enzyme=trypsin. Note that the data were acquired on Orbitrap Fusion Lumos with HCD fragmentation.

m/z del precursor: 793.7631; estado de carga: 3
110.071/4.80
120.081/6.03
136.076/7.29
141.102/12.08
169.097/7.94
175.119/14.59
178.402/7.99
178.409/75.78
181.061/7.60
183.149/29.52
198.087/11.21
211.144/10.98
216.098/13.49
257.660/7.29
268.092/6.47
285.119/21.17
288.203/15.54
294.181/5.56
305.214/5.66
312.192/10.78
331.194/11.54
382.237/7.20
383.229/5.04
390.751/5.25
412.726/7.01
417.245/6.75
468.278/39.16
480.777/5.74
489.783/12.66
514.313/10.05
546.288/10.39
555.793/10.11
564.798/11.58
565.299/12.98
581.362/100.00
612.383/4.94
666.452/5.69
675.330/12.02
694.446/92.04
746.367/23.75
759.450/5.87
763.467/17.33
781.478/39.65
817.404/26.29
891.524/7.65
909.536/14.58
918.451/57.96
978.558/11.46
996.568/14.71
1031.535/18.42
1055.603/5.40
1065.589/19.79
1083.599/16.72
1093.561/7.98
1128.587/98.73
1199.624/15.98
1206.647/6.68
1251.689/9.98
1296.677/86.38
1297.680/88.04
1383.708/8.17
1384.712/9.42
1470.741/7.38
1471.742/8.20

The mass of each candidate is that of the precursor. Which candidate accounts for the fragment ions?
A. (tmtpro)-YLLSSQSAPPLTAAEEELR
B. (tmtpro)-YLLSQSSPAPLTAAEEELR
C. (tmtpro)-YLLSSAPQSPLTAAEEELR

B, sequence (tmtpro)-YLLSQSSPAPLTAAEEELR.

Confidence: secure
Fragment matches:
175.119 y1
288.203 y2
417.245 y3
546.288 y4
675.330 y5
746.367 y6
817.404 y7
918.451 y8
1031.535 y9
1128.587 y10
564.798 y10 2+
1199.624 y11
1296.677 y12
1383.708 y13
1470.741 y14
468.278 b1
581.362 b2
694.446 b3
781.478 b4
909.536 b5
996.568 b6
1083.599 b7
1251.689 b9
555.793 y10-H2O 2+
763.467 b4-H2O
891.524 b5-H2O
978.558 b6-H2O
1065.589 b7-H2O
666.452 a3
1055.603 a7
141.102 int PA-CO
169.097 int PA
183.149 int PL-CO
198.087 int SQ-H2O
211.144 int PL
216.098 int SQ
294.181 int PLT-H2O
312.192 int PLT
383.229 int APLT
136.076 immonium Y
305.214 cleaved tag
565.299 y10 2+ isotope
1297.680 y12 isotope
1384.712 y13 isotope
1471.742 y14 isotope